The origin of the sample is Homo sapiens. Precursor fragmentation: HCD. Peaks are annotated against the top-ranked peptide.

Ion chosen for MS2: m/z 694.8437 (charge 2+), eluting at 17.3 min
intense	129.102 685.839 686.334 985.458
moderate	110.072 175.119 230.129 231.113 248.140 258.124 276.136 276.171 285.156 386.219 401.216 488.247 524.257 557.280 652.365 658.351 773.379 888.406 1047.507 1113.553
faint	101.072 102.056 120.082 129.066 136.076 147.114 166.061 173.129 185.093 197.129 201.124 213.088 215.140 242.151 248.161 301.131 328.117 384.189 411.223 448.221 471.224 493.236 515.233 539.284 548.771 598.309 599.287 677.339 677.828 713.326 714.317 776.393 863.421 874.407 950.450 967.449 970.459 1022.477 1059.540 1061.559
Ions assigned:
- y1, 175.12
- y3, 401.22
- y4, 488.25
- y6, 658.35
- y7, 773.38
- y8, 888.41
- y9, 985.46
- y9 2+, 493.24
- y10, 1113.55
- y10 2+, 557.28
- b2, 276.14
- y3-NH3, 384.19
- y4-NH3, 471.22
- y9-H2O, 967.45
- y10-NH3 2+, 548.77
- b2-H2O, 258.12
- b3-H2O, 386.22
- b5-NH3, 599.29
- b6-H2O, 713.33
- b9-H2O, 970.46
- a1, 101.07
- a2, 248.14
- precursor-H2O 2+, 685.84
- precursor-NH3 2+, 686.33
- internal IS-CO, 173.13
- internal SP, 185.09
- internal IS, 201.12
- internal PD, 213.09
- internal FK, 276.17
- imm. E, 102.06
- imm. F, 120.08
Peptide matches:
1. QFKPDDGISPER (firm)
Modifications: none
Elemental formula: C60H93N17O21
Monoisotopic mass: 1387.6732 Da
Mass error: -0.2 ppm
Intensity explained: 66%
Backbone bonds with an ion: 8 of 11
Source protein: Far upstream element-binding protein 3 (FUBP3, Q96I24)
Location: 288-299
Species: Homo sapiens
Probably co-isolated: LTEPSSGSDAASIR, 2+, precursor 695.84. Ions: b2 215.14, y8 776.39, y9 863.42, y10 950.45, y11 1047.51